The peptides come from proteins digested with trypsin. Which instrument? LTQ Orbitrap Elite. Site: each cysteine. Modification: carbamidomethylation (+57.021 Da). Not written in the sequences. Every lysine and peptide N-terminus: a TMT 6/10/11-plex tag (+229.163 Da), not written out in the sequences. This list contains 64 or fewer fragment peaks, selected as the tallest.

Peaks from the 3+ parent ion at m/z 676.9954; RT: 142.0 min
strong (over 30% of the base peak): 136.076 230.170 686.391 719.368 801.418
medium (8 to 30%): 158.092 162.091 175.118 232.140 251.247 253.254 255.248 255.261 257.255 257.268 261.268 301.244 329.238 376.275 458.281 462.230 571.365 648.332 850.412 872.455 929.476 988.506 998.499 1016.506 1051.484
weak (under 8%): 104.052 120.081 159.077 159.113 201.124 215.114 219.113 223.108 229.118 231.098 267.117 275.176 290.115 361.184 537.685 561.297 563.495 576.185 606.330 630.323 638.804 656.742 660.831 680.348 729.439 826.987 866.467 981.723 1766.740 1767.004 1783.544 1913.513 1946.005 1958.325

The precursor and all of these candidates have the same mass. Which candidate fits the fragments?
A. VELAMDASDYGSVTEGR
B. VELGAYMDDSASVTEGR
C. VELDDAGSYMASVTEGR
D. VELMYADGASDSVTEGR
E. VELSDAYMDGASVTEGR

C, i.e. VELDDAGSYMASVTEGR.

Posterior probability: 99%
Explained peaks: y1 +R at 175.12; y2 +G at 232.14; y3 +E at 361.18; y4 +T at 462.23; y5 +V at 561.30; y6 +S at 648.33; y7 +A at 719.37; y8 +M at 850.41; b1 +V at 329.24; b2 +E at 458.28; b3 +L at 571.37; b4 +D at 686.39; b5 +D at 801.42; b6 +A at 872.46; b7 +G at 929.48; b8 +S at 1016.51; y1-17 at 158.09; y2-17 at 215.11; y4-17(2+) at 223.11; y6-18 at 630.32; b8-18 at 998.50; a1 at 301.24; internal AS at 159.08; internal VT at 201.12; internal LD at 229.12; internal TE at 231.10; internal MAS at 290.12; imm. M at 104.05; imm. Y at 136.08; cleaved tag at 230.17